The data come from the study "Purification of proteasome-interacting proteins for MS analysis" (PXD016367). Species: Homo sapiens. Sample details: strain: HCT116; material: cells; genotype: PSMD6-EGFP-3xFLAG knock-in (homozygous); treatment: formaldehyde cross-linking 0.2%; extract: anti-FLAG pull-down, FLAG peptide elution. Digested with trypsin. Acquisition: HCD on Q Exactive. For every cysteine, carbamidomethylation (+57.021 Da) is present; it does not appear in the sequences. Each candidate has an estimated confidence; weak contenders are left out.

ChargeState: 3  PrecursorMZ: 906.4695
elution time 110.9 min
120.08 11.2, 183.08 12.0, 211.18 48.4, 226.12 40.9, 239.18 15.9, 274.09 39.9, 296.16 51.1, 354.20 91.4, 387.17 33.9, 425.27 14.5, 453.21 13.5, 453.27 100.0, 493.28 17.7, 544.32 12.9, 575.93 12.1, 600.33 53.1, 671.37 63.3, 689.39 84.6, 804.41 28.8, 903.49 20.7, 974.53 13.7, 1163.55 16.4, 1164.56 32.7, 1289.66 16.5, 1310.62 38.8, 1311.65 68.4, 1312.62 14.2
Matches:
  [Delta:H(2)C(2)]-VIDVFAMPQSGTGVSVEAVDPVFQAK, 40%
Measured neutral mass: 2716.387 Da
Peak labels:
b4	453.27
b3	354.20
y6	689.39
b13-H2O	1311.65
b6	671.37
b5	600.33
a2	211.18
internal PQ	226.12
y7	804.41
y8	903.49
y4	493.28
y12	1289.66
b2	239.18
a4	425.27
b13-NH3	1312.62
y9	974.53
F immonium	120.08